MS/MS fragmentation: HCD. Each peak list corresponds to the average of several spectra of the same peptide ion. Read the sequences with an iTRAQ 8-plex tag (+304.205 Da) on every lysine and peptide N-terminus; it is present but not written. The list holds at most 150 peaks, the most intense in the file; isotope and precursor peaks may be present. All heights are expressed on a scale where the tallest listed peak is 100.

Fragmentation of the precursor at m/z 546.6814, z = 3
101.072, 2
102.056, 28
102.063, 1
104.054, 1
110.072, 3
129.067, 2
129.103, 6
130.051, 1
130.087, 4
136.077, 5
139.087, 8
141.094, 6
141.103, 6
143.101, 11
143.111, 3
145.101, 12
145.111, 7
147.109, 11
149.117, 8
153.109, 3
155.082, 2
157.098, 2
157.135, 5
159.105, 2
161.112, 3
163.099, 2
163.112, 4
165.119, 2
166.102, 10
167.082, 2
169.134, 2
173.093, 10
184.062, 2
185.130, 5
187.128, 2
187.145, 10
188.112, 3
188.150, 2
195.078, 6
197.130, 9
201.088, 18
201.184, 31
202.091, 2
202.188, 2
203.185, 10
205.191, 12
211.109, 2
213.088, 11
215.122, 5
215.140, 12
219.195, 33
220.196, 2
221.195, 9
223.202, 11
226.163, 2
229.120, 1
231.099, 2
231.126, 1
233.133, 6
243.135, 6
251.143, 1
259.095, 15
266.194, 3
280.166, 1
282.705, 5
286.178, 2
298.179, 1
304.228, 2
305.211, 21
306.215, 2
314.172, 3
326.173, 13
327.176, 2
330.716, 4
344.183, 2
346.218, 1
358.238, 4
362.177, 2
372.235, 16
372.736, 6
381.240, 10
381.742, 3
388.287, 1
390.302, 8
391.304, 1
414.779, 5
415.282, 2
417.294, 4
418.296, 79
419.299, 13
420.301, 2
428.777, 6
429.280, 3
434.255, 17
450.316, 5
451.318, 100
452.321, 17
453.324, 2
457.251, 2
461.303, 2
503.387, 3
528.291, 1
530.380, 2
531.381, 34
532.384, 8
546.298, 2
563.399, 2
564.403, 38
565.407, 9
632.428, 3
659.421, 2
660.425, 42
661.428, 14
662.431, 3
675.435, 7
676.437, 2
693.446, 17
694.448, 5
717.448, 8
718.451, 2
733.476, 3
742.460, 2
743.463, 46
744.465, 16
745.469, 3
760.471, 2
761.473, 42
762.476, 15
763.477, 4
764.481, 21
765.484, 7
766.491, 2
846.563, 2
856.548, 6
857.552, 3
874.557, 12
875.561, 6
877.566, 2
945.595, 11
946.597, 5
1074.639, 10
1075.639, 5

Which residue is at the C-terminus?
That is lysine (K).

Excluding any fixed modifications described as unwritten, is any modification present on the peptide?
No, none.

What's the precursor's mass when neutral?
1637.022 Da, found by subtracting 1.00728 from the m/z and multiplying the difference by 3.

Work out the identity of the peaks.
451.318 is y1 +K, 226.163 is y1^2, 564.403 is y2 +I, 282.705 is y2^2, 693.446 is y3 +E, 764.481 is y4 +A, 877.566 is y5 +L, 418.296 is b1 +I, 531.381 is b2 +L, 660.425 is b3 +E, 761.473 is b4 +T, 874.557 is b5 +L, 945.595 is b6 +A, 1074.639 is b7 +E, 675.435 is y3-H2O, 743.463 is b4-H2O, 856.548 is b5-H2O, 390.302 is a1, 503.387 is a2, 632.428 is a3, 733.476 is a4, 846.563 is a5, 157.135 is int. LA-CO, 173.093 is int. AE-CO, 185.130 is int. LA, 187.145 is int. TL-CO, 197.130 is int. TL-H2O, 201.088 is int. AE, 213.088 is int. ET-H2O, 215.140 is int. TL, 231.099 is int. ET, 243.135 is int. LE, 286.178 is int. TLA, 314.172 is int. LAE, 326.173 is int. LET-H2O, 344.183 is int. LET, 102.056 is immonium E, 305.211 is whole tag, 188.150 is int. TL-CO+i, 202.091 is int. AE+i, 306.215 is whole tag+i, 327.176 is int. LET-H2O+i, 391.304 is a1+i, 419.299 is b1+i, 420.301 is b1+2i, 452.321 is y1+i, 453.324 is y1+2i, 532.384 is b2+i, 565.407 is y2+i, 661.428 is b3+i, 662.431 is b3+2i, 676.437 is y3-H2O+i, 694.448 is y3+i, 744.465 is b4-H2O+i, 745.469 is b4-H2O+2i, 762.476 is b4+i, 763.477 is b4+2i, 765.484 is y4+i, 766.491 is y4+2i, 857.552 is b5-H2O+i, 875.561 is b5+i, 946.597 is b6+i, 1075.639 is b7+i

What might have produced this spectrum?
1. ILETLAEIK, probability 0.99

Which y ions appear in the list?
y1, y2, y3, y4 and y5.

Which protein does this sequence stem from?
Oligopeptidase A (prlC, P27298), residues 573 to 581.

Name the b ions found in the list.
b1, b2, b3, b4, b5, b6 and b7.

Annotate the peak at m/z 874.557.
The peak at m/z 874.557 is assigned to b5, which represents the first 5 residues (ILETL), charge 1+.